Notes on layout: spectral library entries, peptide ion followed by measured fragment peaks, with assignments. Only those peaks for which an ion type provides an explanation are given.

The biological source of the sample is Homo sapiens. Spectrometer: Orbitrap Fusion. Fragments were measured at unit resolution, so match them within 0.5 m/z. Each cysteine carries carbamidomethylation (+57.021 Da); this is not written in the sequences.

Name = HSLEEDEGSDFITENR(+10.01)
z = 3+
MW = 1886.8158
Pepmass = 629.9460
peak_mz I(rel) label
167.06 89 y1-18
185.08 334 y1
197.10 94 a2
225.08 238 b2
281.12 94 y2-18
299.11 324 y2
338.15 122 b3
356.15 195 b6^2
428.21 223 y3
467.20 170 b4
529.28 1000 y4
530.34 178 y4+i
596.24 153 b5
642.34 537 y5
643.23 167 y5+i
711.25 302 b6 or y12^2
772.39 92 y6-17
789.35 452 y6
790.33 284 y6+i
840.33 119 b7
904.39 203 y7
1031.43 226 y9-17
1032.42 180 y9-17+i
1048.44 89 y9
1099.39 298 b10
1100.39 262 b10+i
1246.42 86 b11
END
Match confidence: 0.99

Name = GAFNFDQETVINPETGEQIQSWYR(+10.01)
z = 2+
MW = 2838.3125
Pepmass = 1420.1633
peak_mz I(rel) label
185.06 117 y1
258.04 64 b3-18
348.21 109 y2
373.07 103 b4-17
390.09 86 b4
520.13 62 b5-17
537.29 99 b5
603.23 67 y4-18
621.27 202 y4
622.27 92 y4+i
635.26 100 b6-17
652.16 72 b6
749.32 246 y5
750.23 87 y5+i
763.24 60 b7-17
780.35 64 b7
862.38 114 y6
892.41 130 b8-17
990.47 216 y7
992.28 74 b9-18
1010.35 73 b9
1091.40 110 b10-18
1109.53 60 b10
1176.55 214 y9
1177.42 166 y9+i
1277.53 253 y10
1278.62 144 y10+i
1406.61 86 y11
1485.73 69 y12-18
1486.59 88 y12-17
1503.58 1000 y12
1504.60 868 y12+i
1617.65 521 y13
1618.67 509 y13+i
1730.82 313 y14
1731.74 304 y14+i
1829.77 106 y15
1830.74 85 y15+i
1930.83 86 y16
1931.70 80 y16+i
END
Match confidence: 0.99

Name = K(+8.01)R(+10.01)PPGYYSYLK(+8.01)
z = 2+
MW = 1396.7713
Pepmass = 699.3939
peak_mz I(rel) label
136.08 663 immonium Y
137.10 1000 y1-18
155.08 484 y1
268.23 281 y2
285.16 316 b2-18
303.19 206 b2
518.31 135 y4
622.39 145 b10^2 or y10-18^2
690.13 304 precursor-18^2
852.48 123 a7
939.47 109 a8
949.45 247 b8-18
967.50 207 b8
1095.53 402 y9
1096.48 289 y9+i
1102.57 439 a9
1130.53 405 b9
1131.57 249 b9+i
1215.59 412 a10
1243.58 196 b10
1244.55 116 b10+i
END
Match confidence: 0.99

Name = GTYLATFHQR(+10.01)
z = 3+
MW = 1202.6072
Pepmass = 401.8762
peak_mz I(rel) label
120.13 260 immonium F
131.13 167 a2
136.09 1000 immonium Y
141.09 41 b2-18
157.12 88 y2^2
158.99 88 b2
185.14 211 y1
225.61 174 y3^2
294.18 25 a3
299.24 96 y4^2
313.20 159 y2
349.76 96 y5^2
385.33 76 y6^2
432.27 63 y3-18
450.24 250 y3
451.20 34 y3+i
597.29 189 y4
598.26 55 y4+i
680.37 36 y5-18
698.33 221 y5
699.32 61 y5+i
769.40 288 y6
770.39 91 y6+i
882.46 40 y7
END
Match confidence: 0.99

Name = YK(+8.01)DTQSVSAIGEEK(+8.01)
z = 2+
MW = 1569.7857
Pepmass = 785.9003
peak_mz I(rel) label
137.11 1000 y1-18
155.09 143 y1
266.16 156 y2-18
283.18 78 b2-17
284.19 207 y2
300.17 233 b2
371.18 98 y7^2
415.22 196 b3
416.20 74 b3+i
470.21 364 y4
583.32 203 y5
654.35 146 y6
695.50 88 y13-18^2
704.59 226 y13^2
731.30 74 b6
741.41 300 y7
742.36 120 y7+i
777.01 311 precursor-18^2
840.46 146 y8
841.44 92 y8+i
927.47 321 y9
928.47 121 y9+i
970.42 69 b9-18
1038.48 99 y10-17
1055.51 105 y10
1156.57 206 y11
1157.58 119 y11+i
1270.50 81 b12-17
1271.53 399 y12
1272.53 293 y12+i
END
Match confidence: 0.99

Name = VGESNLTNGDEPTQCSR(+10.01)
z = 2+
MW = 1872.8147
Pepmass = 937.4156
peak_mz I(rel) label
157.01 184 b2
272.15 136 y2
286.14 107 b3
432.15 190 y3
470.24 155 b5-17
560.19 156 y4
600.23 145 b6
661.42 130 y5
740.35 143 y6-18
758.36 634 y6
759.33 202 y6+i
887.37 527 y7
888.35 137 y7+i
1002.40 173 y8
1059.44 511 y9
1060.40 207 y9+i
1173.50 558 y10
1174.50 233 y10+i
1274.51 1000 y11
1275.58 432 y11+i
1387.66 153 y12
1388.62 142 y12+i
1501.59 120 y13
END
Match confidence: 0.99